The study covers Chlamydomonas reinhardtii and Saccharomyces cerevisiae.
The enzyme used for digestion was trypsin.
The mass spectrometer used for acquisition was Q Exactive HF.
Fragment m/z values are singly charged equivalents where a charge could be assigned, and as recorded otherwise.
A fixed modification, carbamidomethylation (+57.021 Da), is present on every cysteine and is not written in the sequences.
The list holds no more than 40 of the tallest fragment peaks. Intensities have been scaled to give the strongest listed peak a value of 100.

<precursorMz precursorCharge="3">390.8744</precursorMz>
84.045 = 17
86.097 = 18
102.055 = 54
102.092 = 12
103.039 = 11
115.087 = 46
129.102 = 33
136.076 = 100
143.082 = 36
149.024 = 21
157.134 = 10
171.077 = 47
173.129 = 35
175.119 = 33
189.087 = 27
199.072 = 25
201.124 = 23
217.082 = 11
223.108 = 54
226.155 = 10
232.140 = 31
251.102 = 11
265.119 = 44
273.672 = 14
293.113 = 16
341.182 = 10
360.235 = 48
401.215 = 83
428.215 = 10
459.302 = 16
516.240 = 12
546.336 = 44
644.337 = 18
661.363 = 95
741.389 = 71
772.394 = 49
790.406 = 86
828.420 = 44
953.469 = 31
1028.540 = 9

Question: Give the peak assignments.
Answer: 84.045 (imm E-H2O); 86.097 (imm L/I); 102.055 (imm E); 115.087 (a2); 143.082 (b2); 175.119 (y1); 341.182 (int(PKD)); 401.215 (y3); 428.215 (int(SPKD)); 516.240 (y4); 644.337 (y5); 741.389 (y6); 828.420 (y7); 1028.540 (y9)

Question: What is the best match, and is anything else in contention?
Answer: AASLSPKDPER
How sure: almost certain

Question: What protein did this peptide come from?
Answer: External NADH-ubiquinone oxidoreductase 1, mitochondrial (NDE1, P40215, Saccharomyces cerevisiae), residues 261 to 271.

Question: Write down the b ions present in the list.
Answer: b2.

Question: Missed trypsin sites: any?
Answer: n = 1; after K7.